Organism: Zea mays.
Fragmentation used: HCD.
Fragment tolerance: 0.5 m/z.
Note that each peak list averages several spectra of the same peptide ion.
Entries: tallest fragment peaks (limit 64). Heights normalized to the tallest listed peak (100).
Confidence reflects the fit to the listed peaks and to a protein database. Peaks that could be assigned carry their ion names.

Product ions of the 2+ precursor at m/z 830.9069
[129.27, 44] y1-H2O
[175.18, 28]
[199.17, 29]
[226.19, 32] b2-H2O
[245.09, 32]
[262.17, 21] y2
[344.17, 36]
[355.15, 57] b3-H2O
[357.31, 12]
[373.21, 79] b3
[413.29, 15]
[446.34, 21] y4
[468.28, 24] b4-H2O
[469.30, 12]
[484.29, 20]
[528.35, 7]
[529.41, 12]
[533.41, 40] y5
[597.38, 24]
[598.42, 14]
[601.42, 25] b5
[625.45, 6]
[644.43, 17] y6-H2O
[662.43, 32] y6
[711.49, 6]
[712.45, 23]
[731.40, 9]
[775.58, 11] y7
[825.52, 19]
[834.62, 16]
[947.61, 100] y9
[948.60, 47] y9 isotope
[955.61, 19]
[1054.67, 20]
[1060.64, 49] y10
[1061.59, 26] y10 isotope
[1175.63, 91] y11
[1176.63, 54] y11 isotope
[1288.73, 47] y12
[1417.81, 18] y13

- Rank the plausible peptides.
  {"GWEIDIDGLESIADK": "99%"}

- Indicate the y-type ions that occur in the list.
  y2, y4, y5, y6, y7, y9, y10, y11, y12 and y13.

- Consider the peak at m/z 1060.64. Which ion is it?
  m/z 1060.64 represents y10, namely the last 10 residues (IDGLESIADK), charge 1+.